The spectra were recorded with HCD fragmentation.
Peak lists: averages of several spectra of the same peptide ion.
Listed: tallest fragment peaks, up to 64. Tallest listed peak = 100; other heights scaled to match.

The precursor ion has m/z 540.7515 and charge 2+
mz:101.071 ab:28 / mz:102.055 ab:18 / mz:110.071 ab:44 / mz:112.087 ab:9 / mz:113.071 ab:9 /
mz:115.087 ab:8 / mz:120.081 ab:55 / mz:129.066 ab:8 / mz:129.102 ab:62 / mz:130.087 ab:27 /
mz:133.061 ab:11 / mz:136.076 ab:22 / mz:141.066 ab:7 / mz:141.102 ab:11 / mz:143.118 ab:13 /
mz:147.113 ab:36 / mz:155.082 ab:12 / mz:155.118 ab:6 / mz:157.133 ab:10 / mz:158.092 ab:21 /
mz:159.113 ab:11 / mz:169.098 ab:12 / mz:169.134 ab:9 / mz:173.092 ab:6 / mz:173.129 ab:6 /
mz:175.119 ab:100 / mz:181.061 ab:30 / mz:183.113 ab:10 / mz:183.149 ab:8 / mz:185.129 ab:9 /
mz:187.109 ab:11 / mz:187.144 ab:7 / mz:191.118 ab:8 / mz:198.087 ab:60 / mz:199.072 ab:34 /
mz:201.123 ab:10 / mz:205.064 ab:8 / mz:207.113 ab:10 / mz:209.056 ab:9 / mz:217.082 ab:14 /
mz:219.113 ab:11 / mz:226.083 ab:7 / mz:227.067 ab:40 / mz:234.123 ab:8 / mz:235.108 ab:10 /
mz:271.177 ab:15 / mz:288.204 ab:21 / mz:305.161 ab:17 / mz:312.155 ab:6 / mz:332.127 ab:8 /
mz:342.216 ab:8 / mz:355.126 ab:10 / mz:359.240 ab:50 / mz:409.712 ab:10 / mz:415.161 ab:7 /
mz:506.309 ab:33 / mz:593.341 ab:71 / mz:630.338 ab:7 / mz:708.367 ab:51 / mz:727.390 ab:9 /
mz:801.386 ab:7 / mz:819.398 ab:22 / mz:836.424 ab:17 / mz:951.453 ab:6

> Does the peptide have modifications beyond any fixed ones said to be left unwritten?
No reportable modification.

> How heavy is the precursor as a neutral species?
A neutral mass of 1079.488 Da follows from (m/z − 1.00728) × 2.

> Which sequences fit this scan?
* EDQDSFALR (confident, 99%)

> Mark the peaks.
  101.071 immonium Q
  102.055 a1+
  112.087 immonium R-NH3
  120.081 immonium F
  157.133 internal AL-CO
  158.092 y1-NH3+
  175.119 y1+
  185.129 internal AL
  191.118 internal FA-CO
  207.113 internal SF-CO
  217.082 a2+
  219.113 internal FA
  227.067 b2-H2O+
  235.108 internal SF
  271.177 y2-NH3+
  288.204 y2+
  342.216 y3-NH3+
  355.126 b3-H2O+
  359.240 y3+
  409.712 y7-H2O++
  506.309 y4+
  593.341 y5+
  708.367 y6+
  819.398 y7-NH3+
  836.424 y7+
  951.453 y8+

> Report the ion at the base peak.
The ion observed at m/z 175.119 is y1+. It represents the last residue (R), charge 1+.

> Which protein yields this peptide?
3-oxoadipyl-CoA/3-oxo-5,6-dehydrosuberyl-CoA thiolase (paaJ, P0C7L2), residues 179 to 187.